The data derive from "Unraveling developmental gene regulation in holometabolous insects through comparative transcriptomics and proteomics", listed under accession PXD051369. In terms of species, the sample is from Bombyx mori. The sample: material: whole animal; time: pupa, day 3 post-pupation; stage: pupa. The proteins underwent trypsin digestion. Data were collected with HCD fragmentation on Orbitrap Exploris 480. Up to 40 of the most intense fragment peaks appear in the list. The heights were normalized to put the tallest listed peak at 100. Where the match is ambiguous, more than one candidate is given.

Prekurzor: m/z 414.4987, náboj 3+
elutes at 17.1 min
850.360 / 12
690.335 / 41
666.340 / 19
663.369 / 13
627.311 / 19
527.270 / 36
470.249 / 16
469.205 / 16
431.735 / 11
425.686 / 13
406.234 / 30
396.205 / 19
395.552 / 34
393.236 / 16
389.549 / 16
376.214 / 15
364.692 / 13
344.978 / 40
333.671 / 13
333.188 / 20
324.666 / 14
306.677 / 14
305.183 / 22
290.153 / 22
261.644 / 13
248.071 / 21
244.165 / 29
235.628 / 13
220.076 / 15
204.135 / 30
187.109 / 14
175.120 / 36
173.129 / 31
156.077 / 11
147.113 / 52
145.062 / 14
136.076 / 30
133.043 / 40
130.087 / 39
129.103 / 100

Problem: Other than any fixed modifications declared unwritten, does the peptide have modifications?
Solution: Yes. Modification(s): carbamidomethylation on C3 and carbamidomethylation on C5.

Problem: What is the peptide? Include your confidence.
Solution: GSC[Carbamidomethyl]SC[Carbamidomethyl]YGHASR
How sure: 0.99

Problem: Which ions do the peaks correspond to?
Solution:
mz,ion
175.120,y_1
333.188,y_3
470.249,y_4
235.628,y_4(2+)
527.270,y_5
690.335,y_6
850.360,y_7
425.686,y_7(2+)
469.205,y_8(2+)
145.062,b_2
133.043,imm. C(cam)
136.076,imm. Y

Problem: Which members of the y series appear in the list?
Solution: y1, y3, y4, y5, y6, y7 and y8.

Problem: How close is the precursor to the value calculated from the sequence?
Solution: Compared with the calculated m/z (414.4977), the error amounts to +2.4 ppm.

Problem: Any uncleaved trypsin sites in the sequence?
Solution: No.